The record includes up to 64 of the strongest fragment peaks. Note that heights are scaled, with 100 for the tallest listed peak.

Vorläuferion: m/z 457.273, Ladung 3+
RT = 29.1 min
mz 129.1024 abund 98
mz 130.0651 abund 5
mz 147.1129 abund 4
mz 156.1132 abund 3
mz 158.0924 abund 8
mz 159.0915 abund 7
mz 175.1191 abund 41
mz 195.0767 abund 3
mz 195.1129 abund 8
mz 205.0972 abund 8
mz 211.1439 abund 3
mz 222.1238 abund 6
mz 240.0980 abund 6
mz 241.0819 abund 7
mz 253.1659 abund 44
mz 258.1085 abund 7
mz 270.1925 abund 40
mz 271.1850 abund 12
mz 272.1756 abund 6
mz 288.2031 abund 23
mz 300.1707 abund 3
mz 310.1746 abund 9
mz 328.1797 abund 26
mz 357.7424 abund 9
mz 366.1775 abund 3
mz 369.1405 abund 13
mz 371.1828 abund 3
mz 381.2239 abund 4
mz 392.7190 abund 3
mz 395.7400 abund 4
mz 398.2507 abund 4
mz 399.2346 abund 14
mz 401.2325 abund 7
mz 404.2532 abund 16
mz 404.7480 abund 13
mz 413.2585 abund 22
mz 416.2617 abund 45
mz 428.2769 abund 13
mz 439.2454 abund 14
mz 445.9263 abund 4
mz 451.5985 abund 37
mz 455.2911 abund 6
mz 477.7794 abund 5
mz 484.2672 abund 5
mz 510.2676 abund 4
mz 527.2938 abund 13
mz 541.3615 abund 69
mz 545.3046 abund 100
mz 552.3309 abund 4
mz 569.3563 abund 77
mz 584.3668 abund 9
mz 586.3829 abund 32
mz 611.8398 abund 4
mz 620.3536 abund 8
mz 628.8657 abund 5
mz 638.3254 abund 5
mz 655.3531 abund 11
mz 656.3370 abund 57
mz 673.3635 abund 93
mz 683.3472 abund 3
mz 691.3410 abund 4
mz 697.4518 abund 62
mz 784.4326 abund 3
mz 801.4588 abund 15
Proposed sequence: LRWLKQEQLR 99%
Modified residues: none; Calculated mass: 1368.7990 Da; Share of listed intensity explained: 77%; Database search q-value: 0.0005; Taxon: Homo sapiens; Precursor neutral mass: 1368.797 Da; Residues whose order the peaks leave open: W3-L4
Assignments: 175.1191 [y1] | 288.2031 [y2] | 416.2617 [y3] | 545.3046 [y4] | 673.3635 [y5] | 801.4588 [y6] | 401.2325 [y6(2+)] | 628.8657 [y9(2+)] | 270.1925 [b2] | 569.3563 [b4] | 697.4518 [b5] | 413.2585 [b6(2+)] | 477.7794 [b7(2+)] | 158.0924 [y1-NH3] | 398.2507 [y3-H2O] | 399.2346 [y3-NH3] | 527.2938 [y4-H2O] | 655.3531 [y5-H2O] | 656.3370 [y5-NH3] | 328.1797 [y5-H2O(2+)] | 784.4326 [y6-NH3] | 392.7190 [y6-NH3(2+)] | 620.3536 [y9-NH3(2+)] | 253.1659 [b2-NH3] | 439.2454 [b3-NH3] | 552.3309 [b4-NH3] | 404.2532 [b6-H2O(2+)] | 404.7480 [b6-NH3(2+)] | 428.2769 [a3] | 541.3615 [a4] | 451.5985 [prec-NH3(3+)] | 240.0980 [int QE-H2O] | 258.1085 [int QE] | 272.1756 [int WL-CO] | 300.1707 [int WL] | 584.3668 [int RWLK] | 159.0915 [imm. W]

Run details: Digestion protease: trypsin. Recorded on Orbitrap Fusion.